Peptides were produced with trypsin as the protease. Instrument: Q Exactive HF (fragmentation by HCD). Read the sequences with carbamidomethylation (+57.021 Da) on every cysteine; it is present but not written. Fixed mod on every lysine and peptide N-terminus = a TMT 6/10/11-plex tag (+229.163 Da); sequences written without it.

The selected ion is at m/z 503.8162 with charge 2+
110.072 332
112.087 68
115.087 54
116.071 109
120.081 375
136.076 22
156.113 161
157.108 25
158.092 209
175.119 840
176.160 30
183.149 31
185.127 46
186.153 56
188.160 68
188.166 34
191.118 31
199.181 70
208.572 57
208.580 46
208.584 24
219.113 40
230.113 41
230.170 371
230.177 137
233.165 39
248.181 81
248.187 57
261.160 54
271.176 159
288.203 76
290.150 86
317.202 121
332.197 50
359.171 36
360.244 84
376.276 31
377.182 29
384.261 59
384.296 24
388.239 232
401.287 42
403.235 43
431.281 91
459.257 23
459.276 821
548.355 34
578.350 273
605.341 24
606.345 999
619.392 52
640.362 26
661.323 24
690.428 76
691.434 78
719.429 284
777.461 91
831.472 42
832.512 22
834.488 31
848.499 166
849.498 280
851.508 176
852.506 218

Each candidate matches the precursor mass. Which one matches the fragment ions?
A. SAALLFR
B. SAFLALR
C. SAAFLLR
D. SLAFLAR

Candidate C: SAAFLLR. Tally of matched b and y ions: 8 for A, 8 for B, 12 for C and 4 for D.

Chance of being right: 0.99
Matched peaks: immonium R-17 (112.087), immonium F (120.081), y1-18 (157.108), y1-17 (158.092), y1 (175.119), int(AF-28) (191.118), int(AF) (219.113), tag ion (230.170), int(FL-28) (233.165), int(FL) (261.160), y2-17 (271.176), y2 (288.203), int(AAF) (290.150), b1 (317.202), int(AFL) (332.197), a2 (360.244), y3-17 (384.261), b2 (388.239), y3 (401.287), int(AAFL) (403.235), a3 (431.281), b3 (459.276), y4 (548.355), a4 (578.350), b4 (606.345), y5 (619.392), y6 (690.428), a5 (691.434), b5 (719.429), b6 (832.512)